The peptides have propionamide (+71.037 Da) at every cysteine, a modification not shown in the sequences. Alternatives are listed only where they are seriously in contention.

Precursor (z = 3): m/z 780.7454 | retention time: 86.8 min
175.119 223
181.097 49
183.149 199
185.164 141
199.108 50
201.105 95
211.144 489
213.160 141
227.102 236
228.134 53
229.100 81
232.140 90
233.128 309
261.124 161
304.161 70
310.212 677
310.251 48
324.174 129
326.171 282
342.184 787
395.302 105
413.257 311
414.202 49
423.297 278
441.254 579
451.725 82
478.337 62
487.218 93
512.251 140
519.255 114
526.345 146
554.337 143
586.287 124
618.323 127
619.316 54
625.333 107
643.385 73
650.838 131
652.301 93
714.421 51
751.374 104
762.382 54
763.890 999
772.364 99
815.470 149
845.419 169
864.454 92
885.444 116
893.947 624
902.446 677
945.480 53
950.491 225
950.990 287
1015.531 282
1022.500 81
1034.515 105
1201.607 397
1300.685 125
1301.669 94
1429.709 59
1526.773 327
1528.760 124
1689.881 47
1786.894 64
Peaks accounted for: 175.119 [y(1)], 183.149 [internal-PL-CO], 185.164 [internal-LV-CO], 199.108 [internal-PE-CO], 201.105 [a(2)], 211.144 [internal-PL], 213.160 [internal-LV], 227.102 [internal-PE], 229.100 [b(2)], 233.128 [internal-PY-CO], 261.124 [internal-PY], 304.161 [y(2)], 310.212 [internal-PLV], 324.174 [b(3)-H2O], 326.171 [internal-PEV], 342.184 [b(3)], 413.257 [a(4)], 423.297 [internal-PLVI], 441.254 [b(4)], 451.725 [y(7)²⁺], 487.218 [internal-PYPE], 512.251 [internal-PEVW], 519.255 [y(4)], 526.345 [a(5)], 554.337 [b(5)], 586.287 [internal-PYPEV], 618.323 [y(5)], 625.333 [internal-PEVWI], 650.838 [y(10)²⁺], 763.890 [y(12)²⁺], 772.364 [internal-PYPEVW], 845.419 [y(13)²⁺], 893.947 [y(14)²⁺], 902.446 [y(7)], 950.491 [y(15)²⁺], 950.990 [y(15)²⁺ 13C], 1015.531 [y(8)], 1201.607 [y(9)], 1300.685 [y(10)], 1429.709 [y(11)], 1526.773 [y(12)], 1786.894 [y(14)]
Likeliest peptide: MPLVIPYPEVWIHFVTNER (almost certain)
Calculated monoisotopic mass: 2339.2136 Da; Share of listed intensity explained: 86%; Bond coverage: 15 of 18; Organism: Bos taurus
Probable co-eluting peptide: LNWATYLASTENIIVASFDGR/3 at m/z 781.07, with 228.134 [b(2)], 232.140 [y(2)], 652.301 [y(6)], 751.374 [y(7)], 864.454 [y(8)], 1689.881 [b(15)]

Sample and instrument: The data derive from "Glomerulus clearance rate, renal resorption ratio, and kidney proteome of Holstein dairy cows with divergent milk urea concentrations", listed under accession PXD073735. Biological source: Bos taurus. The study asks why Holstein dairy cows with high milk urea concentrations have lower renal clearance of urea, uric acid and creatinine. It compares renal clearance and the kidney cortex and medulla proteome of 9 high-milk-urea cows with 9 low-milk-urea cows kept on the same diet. The sample: strain: German Holstein; material: kidney cortex and medulla; medium: total mixed ration, 15% crude protein. Peptides were generated by digestion with trypsin. Which instrument? Q Exactive HF.